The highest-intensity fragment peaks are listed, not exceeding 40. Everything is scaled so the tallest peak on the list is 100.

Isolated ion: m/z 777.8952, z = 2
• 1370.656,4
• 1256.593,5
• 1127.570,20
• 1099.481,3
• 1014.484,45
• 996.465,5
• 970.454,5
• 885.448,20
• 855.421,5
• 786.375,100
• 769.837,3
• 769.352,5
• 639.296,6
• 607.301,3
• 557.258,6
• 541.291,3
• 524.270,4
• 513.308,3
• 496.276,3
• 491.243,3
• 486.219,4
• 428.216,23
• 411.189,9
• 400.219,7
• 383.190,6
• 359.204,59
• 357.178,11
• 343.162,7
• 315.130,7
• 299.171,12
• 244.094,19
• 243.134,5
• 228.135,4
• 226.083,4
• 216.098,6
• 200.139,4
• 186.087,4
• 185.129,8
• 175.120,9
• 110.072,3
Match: LANEIEVPTNDPSR (99%)
Modifications: none
Formula: C65H107N19O25
Calculated mass: 1553.7686 Da
Mass error: +4.7 ppm
Observed mass: 1553.776 Da
Stretches of unproven order: L1-A2, P8-D11, P12-S13
Fragment annotation:
y(1)+	175.120
y(3)+	359.204
y(7)+	786.375
y(8)+	885.448
y(9)+	1014.484
y(10)+	1127.570
y(11)+	1256.593
y(12)+	1370.656
b(2)+	185.129
b(3)+	299.171
b(4)+	428.216
b(5)+	541.291
y(7)-NH3+	769.352
y(9)-H2O+	996.465
b(4)-NH3+	411.189
b(5)-NH3+	524.270
a(4)+	400.219
int(AN)	186.087
int(TN)	216.098
int(NE-H2O)	226.083
int(EI)	243.134
int(NE)	244.094
int(ANE)	315.130
int(NEI)	357.178
int(NEIE)	486.219

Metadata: Digestion protease: trypsin. The fragments were produced by HCD.